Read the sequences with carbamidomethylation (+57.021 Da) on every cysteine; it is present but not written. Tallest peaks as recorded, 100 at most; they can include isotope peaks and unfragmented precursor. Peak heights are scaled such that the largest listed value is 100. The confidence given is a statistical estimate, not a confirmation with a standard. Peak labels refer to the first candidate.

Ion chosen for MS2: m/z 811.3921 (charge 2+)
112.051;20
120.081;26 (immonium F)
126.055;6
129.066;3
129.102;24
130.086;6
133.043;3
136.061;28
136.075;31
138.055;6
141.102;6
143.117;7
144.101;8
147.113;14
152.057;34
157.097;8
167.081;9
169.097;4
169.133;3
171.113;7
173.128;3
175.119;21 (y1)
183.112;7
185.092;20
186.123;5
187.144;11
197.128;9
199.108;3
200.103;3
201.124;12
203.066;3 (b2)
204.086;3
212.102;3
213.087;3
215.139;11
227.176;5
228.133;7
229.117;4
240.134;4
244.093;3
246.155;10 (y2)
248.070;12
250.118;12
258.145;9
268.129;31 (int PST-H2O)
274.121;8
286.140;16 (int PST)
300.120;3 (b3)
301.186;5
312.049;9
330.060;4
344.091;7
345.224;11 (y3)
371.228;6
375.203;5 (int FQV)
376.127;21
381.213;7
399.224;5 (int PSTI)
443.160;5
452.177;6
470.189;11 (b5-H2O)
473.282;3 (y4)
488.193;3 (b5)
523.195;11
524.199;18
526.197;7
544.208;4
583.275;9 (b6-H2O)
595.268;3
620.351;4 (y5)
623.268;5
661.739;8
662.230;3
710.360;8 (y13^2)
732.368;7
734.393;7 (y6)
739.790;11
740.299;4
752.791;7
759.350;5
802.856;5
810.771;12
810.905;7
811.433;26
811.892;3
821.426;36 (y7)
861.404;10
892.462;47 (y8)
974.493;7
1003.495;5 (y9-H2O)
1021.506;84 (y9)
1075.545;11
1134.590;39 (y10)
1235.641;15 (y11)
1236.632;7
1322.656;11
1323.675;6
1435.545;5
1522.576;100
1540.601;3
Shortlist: {"SDPSTIEASNFQVAR": "99%"}
PTMs: none
Calculated mass: 1620.7744 Da
Error: -2.9 ppm
Backbone bonds with an ion: 13 of 14
Source protein: Inactive pancreatic lipase-related protein 1 (Pnliprp1, Q5BKQ4)
Species: Mus musculus
Termini: one end was not made by the enzyme

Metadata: Organism of origin: Mus musculus. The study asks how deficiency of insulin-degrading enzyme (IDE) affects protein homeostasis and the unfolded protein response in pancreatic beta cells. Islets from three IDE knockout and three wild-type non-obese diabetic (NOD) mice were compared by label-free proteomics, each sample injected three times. Conditions of this sample: strain: NOD; material: pancreatic islets. Proteolytic enzyme: trypsin. The instrument used was timsTOF. Fragments with a clear isotope pattern were recalculated as singly charged ions.